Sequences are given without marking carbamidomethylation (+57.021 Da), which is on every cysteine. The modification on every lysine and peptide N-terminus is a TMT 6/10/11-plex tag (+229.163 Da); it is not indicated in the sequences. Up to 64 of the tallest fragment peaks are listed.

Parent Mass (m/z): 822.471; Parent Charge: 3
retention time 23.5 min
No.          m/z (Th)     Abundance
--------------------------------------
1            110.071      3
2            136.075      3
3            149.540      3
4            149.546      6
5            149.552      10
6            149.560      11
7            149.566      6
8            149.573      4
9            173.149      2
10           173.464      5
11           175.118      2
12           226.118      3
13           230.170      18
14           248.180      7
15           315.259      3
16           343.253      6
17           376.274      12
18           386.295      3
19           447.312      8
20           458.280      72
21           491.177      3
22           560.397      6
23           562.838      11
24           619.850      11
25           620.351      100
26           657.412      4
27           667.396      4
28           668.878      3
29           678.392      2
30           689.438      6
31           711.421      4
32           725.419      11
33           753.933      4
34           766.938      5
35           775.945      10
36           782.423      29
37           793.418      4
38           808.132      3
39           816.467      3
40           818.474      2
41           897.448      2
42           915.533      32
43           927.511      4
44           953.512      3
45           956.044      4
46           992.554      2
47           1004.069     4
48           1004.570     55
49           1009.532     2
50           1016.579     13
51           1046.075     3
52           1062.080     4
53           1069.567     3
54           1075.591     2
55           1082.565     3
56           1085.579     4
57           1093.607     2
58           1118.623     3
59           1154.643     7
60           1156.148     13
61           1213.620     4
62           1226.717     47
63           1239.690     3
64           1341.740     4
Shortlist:
1. LDPPKDDPITPEELAK - 99%
Mods: only the fixed ones; Matched intensity: 74%; Cleavages seen: 13 of 15; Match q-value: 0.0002; From protein: Putative heme binding protein (CTHT_0052070, G0SDK1); Residues: 13-28; Organism: Chaetomium thermophilum; Precursor neutral mass: 2464.391 Da; Stretches of unproven order: P4-D6
Ions assigned:
- 230.17: tag ion
- 315.26: a1
- 343.25: b1
- 376.27: y1
- 447.31: y2
- 458.28: b2
- 560.40: y3
- 562.84: b6^2
- 620.35: b7^2
- 667.40: internal DPPK
- 668.88: b8^2
- 689.44: y4
- 725.42: b9^2
- 766.94: b10-H2O^2
- 775.95: b10^2
- 782.42: internal PPKDD
- 816.47: precursor-H2O^3
- 818.47: y5
- 915.53: y6
- 953.51: b13^2
- 956.04: y13^2
- 1004.57: y14^2
- 1016.58: y7
- 1062.08: y15^2
- 1226.72: y9
- 1239.69: b7
- 1341.74: y10

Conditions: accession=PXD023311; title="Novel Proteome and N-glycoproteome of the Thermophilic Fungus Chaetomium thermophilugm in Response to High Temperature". The sample derives from Thermochaetoides thermophila. Sample details: strain: CGMCC 3.17990; material: mycelium; medium: CCM medium; time: 3 days growth; temperature: 30, 50 and 55 °C mixed in one TMT set; fraction: 9. Digest: trypsin. Mass spectrometer: Q Exactive Plus. Fragmentation method: HCD.